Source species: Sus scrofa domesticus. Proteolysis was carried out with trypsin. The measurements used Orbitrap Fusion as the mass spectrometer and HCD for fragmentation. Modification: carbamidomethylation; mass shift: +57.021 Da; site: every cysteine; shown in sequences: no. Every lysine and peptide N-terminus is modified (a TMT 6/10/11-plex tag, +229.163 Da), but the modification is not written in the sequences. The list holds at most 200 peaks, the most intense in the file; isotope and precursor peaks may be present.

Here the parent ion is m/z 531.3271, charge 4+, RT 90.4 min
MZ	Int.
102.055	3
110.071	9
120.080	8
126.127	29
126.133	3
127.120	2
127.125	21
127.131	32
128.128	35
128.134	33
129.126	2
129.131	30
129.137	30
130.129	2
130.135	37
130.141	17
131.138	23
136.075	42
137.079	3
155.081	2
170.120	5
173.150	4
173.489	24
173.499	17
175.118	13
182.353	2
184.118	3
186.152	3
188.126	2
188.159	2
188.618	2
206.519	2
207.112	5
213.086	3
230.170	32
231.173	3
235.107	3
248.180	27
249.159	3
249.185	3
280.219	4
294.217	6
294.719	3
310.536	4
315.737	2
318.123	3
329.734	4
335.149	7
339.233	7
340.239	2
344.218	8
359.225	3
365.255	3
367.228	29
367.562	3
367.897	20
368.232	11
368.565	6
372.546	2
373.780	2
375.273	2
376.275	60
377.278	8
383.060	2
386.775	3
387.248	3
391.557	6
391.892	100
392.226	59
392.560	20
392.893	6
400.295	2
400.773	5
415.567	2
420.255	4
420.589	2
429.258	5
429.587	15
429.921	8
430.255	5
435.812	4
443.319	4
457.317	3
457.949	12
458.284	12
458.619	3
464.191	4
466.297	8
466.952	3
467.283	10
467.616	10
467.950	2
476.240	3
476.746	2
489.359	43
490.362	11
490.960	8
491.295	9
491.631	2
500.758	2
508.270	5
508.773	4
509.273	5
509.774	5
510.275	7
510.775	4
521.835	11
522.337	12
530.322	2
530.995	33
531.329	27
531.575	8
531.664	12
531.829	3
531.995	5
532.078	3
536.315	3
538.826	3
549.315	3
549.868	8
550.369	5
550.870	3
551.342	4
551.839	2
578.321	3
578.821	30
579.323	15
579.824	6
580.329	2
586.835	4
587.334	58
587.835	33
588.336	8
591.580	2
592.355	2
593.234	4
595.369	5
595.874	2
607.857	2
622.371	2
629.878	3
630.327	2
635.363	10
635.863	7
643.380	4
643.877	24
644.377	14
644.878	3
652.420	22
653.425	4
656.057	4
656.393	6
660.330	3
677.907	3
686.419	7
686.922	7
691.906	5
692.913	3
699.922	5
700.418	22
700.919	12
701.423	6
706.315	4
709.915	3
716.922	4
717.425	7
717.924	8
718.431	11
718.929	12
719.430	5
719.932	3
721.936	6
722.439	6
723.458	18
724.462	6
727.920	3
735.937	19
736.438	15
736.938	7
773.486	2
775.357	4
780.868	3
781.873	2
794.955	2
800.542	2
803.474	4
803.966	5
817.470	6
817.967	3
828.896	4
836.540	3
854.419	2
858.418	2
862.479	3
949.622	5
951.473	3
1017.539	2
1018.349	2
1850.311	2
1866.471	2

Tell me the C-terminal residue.
Lysine (K)

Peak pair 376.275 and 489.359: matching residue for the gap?
That is a gap of 113.084, so it matches leucine or isoleucine (L/I) (residue mass 113.084).

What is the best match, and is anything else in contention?
#1 KGEREDLIAYLK - high, 99%

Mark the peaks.
376.28 = y1, 489.36 = y2, 652.42 = y3, 723.46 = y4, 836.54 = y5, 949.62 = y6, 294.22 = b1++, 773.49 = b3, 387.25 = b3++, 310.54 = b4+++, 587.33 = b6++, 391.89 = b6+++, 643.88 = b7++, 429.59 = b7+++, 700.42 = b8++, 467.28 = b8+++, 735.94 = b9++, 490.96 = b9+++, 817.47 = b10++, 578.82 = b6-NH3++, 635.36 = b7-NH3++, 691.91 = b8-NH3++, 531.33 = parent++++, 207.11 = internal AY-CO, 235.11 = internal AY, 102.06 = immonium E, 136.08 = immonium Y, 230.17 = cleaved tag, 126.13 = reporter ion, 126.13 = reporter ion, 127.12 = reporter ion, 127.13 = reporter ion, 127.13 = reporter ion, 128.13 = reporter ion, 128.13 = reporter ion, 129.13 = reporter ion, 129.13 = reporter ion, 129.14 = reporter ion, 130.13 = reporter ion, 130.14 = reporter ion, 130.14 = reporter ion, 131.14 = reporter ion, 137.08 = immonium Y iso1, 231.17 = cleaved tag iso1, 294.72 = b1++ iso1, 377.28 = y1 iso1, 392.23 = b6+++ iso1, 392.56 = b6+++ iso2, 392.89 = b6+++ iso3, 429.92 = b7+++ iso1, 430.26 = b7+++ iso2, 467.62 = b8+++ iso1, 467.95 = b8+++ iso2, 490.36 = y2 iso1, 491.30 = b9+++ iso1, 491.63 = b9+++ iso2, 531.58 = parent++++ iso1, 531.83 = parent++++ iso2, 532.08 = parent++++ iso3, 579.32 = b6-NH3++ iso1, 579.82 = b6-NH3++ iso2, 580.33 = b6-NH3++ iso3, 587.84 = b6++ iso1, 588.34 = b6++ iso2, 635.86 = b7-NH3++ iso1, 644.38 = b7++ iso1, 644.88 = b7++ iso2, 653.43 = y3 iso1, 700.92 = b8++ iso1, 701.42 = b8++ iso2, 724.46 = y4 iso1, 736.44 = b9++ iso1, 736.94 = b9++ iso2, 817.97 = b10++ iso1

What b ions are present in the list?
b1, b3, b4, b6, b7, b8, b9 and b10.

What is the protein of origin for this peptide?
Cytochrome c (CYCS, P62895), residues 89 to 100.